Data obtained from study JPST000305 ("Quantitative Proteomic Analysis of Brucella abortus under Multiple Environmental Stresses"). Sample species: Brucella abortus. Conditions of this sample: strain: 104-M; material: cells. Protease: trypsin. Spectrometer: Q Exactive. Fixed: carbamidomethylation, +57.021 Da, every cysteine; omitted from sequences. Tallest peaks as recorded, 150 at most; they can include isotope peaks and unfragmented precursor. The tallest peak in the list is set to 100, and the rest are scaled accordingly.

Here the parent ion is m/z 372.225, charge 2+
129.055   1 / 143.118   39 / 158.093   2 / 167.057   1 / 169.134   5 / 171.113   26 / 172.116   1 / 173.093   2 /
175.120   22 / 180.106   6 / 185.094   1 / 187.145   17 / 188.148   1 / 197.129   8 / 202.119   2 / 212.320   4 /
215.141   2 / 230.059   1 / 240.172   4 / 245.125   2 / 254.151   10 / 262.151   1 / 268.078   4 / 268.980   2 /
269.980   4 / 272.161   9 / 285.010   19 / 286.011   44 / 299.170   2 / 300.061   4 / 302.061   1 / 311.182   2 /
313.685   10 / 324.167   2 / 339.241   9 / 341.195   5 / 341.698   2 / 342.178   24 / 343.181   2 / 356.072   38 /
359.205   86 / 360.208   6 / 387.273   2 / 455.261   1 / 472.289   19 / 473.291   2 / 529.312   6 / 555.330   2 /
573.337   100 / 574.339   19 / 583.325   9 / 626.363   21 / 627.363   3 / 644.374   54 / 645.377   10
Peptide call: VATLPSR
Assignment confidence: secure, 99%
Elemental formula: C32H58N10O10 | Explained intensity: 74% | Cleavages seen: 6 of 6 | Measured neutral mass: 742.435 Da | Order not shown by the fragments: none
Explained peaks:
mz,ion
175.12,y1
262.15,y2
359.21,y3
472.29,y4
573.34,y5
644.37,y6
171.11,b2
272.16,b3
158.09,y1-NH3
245.13,y2-NH3
341.20,y3-H2O
342.18,y3-NH3
455.26,y4-NH3
555.33,y5-H2O
626.36,y6-H2O
313.69,y6-H2O(2+)
254.15,b3-H2O
143.12,a2
173.09,AT internal
185.09,PS internal
187.15,TL-CO internal
197.13,TL-H2O internal
215.14,TL internal
172.12,b2 iso1
188.15,TL-CO internal iso1
343.18,y3-NH3 iso1
360.21,y3 iso1
473.29,y4 iso1
574.34,y5 iso1
627.36,y6-H2O iso1
645.38,y6 iso1